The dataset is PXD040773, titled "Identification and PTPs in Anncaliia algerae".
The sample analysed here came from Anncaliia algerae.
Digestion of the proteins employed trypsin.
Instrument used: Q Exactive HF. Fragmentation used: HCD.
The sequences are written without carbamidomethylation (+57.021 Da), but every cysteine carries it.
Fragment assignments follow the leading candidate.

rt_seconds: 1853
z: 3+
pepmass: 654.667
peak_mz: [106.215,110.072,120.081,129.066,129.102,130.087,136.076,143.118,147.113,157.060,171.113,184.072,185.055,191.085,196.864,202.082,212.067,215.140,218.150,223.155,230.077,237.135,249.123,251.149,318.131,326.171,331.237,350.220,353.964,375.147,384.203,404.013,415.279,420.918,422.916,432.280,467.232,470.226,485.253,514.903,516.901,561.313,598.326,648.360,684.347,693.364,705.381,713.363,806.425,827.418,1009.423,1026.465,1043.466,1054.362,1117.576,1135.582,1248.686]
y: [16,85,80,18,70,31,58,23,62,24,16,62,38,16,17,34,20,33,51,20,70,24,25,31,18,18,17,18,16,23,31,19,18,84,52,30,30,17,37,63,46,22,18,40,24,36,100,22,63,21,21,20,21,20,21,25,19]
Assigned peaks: 147.113 (y1); 218.150 (y2); 331.237 (y3); 432.280 (y4); 561.313 (y5); 648.360 (y6); 705.381 (y7); 806.425 (y8); 1135.582 (y11); 1248.686 (y12); 693.364 (y13^2); 230.077 (b2); 827.418 (b7); 1043.466 (b9); 129.102 (y1-H2O); 130.087 (y1-NH3); 1117.576 (y11-H2O); 212.067 (b2-H2O); 1026.465 (b9-NH3); 202.082 (a2); 215.140 (internal-IT); 223.155 (internal-HI-CO); 237.135 (internal-VH); 249.123 (internal-TF); 251.149 (internal-HI); 318.131 (internal-SET); 350.220 (internal-VHI); 384.203 (internal-FVH); 485.253 (internal-TFVH); 110.072 (immonium H); 120.081 (immonium F)
Likeliest peptide: NDTFVHITDLTGSETIAK (very strong)
PTMs: none
Molecular formula: C85H136N22O31
Bond coverage: 13 of 17
From protein: 40S ribosomal protein S14 (H312_03417, A0A059EWV8)
Species: Anncaliia algerae
Neutral mass: 1960.979 Da
Stretches of unproven order: N1-D2, T3-V5, T8-D9